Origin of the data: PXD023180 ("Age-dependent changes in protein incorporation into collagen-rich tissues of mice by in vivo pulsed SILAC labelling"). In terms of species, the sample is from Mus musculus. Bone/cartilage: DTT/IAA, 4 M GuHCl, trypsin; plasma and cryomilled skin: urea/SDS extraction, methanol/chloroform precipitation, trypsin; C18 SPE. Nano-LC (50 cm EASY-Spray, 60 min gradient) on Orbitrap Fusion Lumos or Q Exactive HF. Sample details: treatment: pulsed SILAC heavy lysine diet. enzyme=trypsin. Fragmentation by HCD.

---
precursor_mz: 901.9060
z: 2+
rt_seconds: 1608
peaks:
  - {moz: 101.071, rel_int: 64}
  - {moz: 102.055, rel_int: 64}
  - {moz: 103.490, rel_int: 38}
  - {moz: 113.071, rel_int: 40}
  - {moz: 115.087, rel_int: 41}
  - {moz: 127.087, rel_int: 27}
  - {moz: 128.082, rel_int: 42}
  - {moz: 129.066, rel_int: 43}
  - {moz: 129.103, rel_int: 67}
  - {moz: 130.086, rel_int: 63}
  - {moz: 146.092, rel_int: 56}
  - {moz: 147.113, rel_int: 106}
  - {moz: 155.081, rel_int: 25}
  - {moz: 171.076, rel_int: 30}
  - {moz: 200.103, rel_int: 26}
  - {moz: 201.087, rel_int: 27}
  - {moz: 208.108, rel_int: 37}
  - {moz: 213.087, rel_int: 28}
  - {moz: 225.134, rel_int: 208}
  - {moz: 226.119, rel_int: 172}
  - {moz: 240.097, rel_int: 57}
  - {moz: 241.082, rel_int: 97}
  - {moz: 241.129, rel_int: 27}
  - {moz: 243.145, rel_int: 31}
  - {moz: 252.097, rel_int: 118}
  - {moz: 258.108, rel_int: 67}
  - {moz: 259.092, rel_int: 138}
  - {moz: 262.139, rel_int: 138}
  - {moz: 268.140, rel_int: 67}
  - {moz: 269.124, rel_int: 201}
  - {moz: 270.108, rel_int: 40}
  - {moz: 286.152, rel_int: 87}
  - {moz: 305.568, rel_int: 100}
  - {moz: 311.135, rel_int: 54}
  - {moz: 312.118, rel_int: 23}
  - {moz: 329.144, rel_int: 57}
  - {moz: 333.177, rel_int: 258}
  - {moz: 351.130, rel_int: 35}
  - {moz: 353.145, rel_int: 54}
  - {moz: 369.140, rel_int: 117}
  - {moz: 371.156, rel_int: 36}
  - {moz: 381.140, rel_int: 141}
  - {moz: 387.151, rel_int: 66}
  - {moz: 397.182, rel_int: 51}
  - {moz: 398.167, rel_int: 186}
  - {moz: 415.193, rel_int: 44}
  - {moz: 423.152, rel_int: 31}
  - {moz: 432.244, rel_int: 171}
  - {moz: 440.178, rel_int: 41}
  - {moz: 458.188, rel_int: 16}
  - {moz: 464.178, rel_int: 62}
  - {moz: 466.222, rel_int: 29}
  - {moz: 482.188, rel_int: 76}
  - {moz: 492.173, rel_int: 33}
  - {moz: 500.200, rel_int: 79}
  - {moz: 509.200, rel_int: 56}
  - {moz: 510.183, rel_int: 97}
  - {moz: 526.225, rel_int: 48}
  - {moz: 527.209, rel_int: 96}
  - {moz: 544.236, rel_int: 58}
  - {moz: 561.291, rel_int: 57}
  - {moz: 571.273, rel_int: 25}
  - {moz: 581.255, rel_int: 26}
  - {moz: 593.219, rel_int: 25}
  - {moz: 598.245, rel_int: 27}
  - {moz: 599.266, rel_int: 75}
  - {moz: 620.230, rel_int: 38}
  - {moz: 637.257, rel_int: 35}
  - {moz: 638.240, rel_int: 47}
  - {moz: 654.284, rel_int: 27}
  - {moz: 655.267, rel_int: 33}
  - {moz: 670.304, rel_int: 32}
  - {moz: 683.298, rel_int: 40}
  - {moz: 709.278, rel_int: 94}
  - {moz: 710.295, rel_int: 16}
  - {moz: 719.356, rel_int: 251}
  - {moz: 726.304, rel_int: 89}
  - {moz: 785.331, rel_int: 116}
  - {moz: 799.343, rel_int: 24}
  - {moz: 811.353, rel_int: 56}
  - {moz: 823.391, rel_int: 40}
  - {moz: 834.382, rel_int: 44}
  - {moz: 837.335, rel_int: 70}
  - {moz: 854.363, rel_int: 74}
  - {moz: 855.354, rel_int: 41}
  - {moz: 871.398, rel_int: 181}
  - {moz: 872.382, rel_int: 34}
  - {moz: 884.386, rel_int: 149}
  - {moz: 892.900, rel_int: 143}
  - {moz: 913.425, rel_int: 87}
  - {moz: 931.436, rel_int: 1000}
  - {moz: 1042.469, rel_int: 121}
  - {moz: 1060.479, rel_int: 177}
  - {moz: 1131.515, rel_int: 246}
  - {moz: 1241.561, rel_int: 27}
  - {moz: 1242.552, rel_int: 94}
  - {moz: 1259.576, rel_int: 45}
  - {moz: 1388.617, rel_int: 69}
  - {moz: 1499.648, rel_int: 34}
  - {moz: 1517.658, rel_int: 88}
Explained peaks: 101.07 -> a1 | 102.06 -> immonium E | 129.10 -> y1-H2O | 130.09 -> y1-NH3 | 147.11 -> y1 | 200.10 -> int QA | 201.09 -> int AE | 213.09 -> int PD | 240.10 -> int EQ-H2O | 241.08 -> int EE-H2O | 258.11 -> int EQ | 259.09 -> int EE | 262.14 -> y2 | 268.14 -> b2-H2O | 269.12 -> b2-NH3 | 270.11 -> int PDG | 286.15 -> b2 | 311.14 -> int EQA-H2O | 329.14 -> int EQA | 333.18 -> y3 | 369.14 -> int EEQ-H2O | 371.16 -> int PDGT | 387.15 -> int EEQ | 397.18 -> b3-H2O | 398.17 -> b3-NH3 | 415.19 -> b3 | 432.24 -> y4 | 458.19 -> int EEQA | 466.22 -> y9++ | 500.20 -> int PDGTE | 526.23 -> b4-H2O | 527.21 -> b4-NH3 | 544.24 -> b4 | 561.29 -> y5 | 599.27 -> int PDGTEV | 654.28 -> b5-H2O | 655.27 -> b5-NH3 | 719.36 -> y7 | 726.30 -> b6-NH3 | 834.38 -> y8 | 854.36 -> b7-H2O | 855.35 -> b7-NH3 | 872.38 -> b7 | 892.90 -> p-H2O++ | 913.43 -> y9-H2O | 931.44 -> y9 | 1042.47 -> y10-H2O | 1060.48 -> y10 | 1131.52 -> y11 | 1241.56 -> y12-H2O | 1242.55 -> y12-NH3 | 1259.58 -> y12 | 1388.62 -> y13 | 1499.65 -> y14-H2O | 1517.66 -> y14
Possible peptides:
1. QR[Deamidated]EEQAEPDGTEVADK - 90%
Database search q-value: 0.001 | Neutral mass: 1801.797 Da | Stretches of unproven order: Q1-R2, G10-T11